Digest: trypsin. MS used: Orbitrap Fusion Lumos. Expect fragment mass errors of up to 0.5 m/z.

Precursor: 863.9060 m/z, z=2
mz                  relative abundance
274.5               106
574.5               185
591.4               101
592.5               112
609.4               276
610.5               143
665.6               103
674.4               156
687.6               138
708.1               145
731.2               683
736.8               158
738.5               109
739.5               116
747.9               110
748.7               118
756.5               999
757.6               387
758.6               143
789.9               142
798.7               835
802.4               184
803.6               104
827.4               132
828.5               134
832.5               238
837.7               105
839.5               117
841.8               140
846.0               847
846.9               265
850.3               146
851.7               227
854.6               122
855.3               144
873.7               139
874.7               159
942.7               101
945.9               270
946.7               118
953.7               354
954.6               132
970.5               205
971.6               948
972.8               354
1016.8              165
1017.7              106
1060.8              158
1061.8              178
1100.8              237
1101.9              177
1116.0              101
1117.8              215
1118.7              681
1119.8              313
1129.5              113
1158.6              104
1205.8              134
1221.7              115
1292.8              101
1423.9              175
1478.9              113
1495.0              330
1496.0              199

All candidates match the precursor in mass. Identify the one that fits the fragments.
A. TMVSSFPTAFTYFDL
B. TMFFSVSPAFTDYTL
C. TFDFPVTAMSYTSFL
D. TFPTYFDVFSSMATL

It is D, TFPTYFDVFSSMATL.

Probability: 99%
Matched peaks:
609.4 y6
756.5 y7
970.5 y9
1117.8 y10
1478.9 y13
610.5 b5
971.6 b8
1118.7 b9
1205.8 b10
1292.8 b11
1423.9 b12
1495.0 b13
738.5 y7-H2O
592.5 b5-H2O
739.5 b6-H2O
953.7 b8-H2O
855.3 prec-H2O++
954.6 b8-H2O isotope
972.8 b8 isotope
1119.8 b9 isotope
1496.0 b13 isotope